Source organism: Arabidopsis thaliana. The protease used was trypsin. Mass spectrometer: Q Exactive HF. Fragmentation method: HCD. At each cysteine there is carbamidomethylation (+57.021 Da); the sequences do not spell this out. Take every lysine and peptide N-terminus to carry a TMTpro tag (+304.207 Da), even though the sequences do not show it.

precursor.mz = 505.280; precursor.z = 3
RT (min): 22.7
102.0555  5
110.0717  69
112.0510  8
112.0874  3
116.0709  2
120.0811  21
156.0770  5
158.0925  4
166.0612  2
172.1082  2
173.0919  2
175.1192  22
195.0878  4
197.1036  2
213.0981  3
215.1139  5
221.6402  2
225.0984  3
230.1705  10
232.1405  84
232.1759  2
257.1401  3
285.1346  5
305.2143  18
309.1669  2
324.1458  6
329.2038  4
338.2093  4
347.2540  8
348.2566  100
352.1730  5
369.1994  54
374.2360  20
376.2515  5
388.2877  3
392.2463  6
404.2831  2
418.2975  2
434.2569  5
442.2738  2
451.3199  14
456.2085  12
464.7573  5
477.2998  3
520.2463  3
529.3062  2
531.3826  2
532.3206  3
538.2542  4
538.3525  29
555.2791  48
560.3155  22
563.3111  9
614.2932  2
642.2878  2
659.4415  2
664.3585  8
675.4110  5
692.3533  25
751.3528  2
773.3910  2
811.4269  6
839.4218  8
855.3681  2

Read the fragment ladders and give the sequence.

Taking the precursor at m/z 505.280 with its charge of 3+, we get a neutral mass of 1512.818 Da.

With water plus a proton (19.018) as the starting point, the y ladder from the C-terminus reads:
y1 451.3199: +432.3021 = K(+304.21)
y2 538.3525: +87.0326 = S
y3 675.4110: +137.0585 = H
Remaining mass between the last y ion and MH+: 838.41 = unidentified residues

Here is the b series, read from the N-terminus and starting from a proton (1.007):
b1 392.2463: +391.2390 = S with the terminal +304.21
b3 563.3111: +171.0648 = possibly G + N
b4 692.3533: +129.0422 = E
b5 839.4218: +147.0685 = F
Gap between the last b ion and the whole peptide (MH+, less water): 656.39 = unidentified residues

Partial sequence: S<171.0648>EFHSK.

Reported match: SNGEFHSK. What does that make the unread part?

- NG: calculated 171.064, observed 171.0648
The peptide's calculated mass is 1512.818 Da.

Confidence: almost certain
Ion assignments:
mz,ion
110.0717,imm. H
538.3525,y2
692.3533,b4
120.0811,imm. F
305.2143,cleaved tag
451.3199,y1
563.3111,b3
664.3585,a4
839.4218,b5
811.4269,a5
392.2463,b1
675.4110,y3
102.0555,imm. E
338.2093,y3^2
329.2038,y3-H2O^2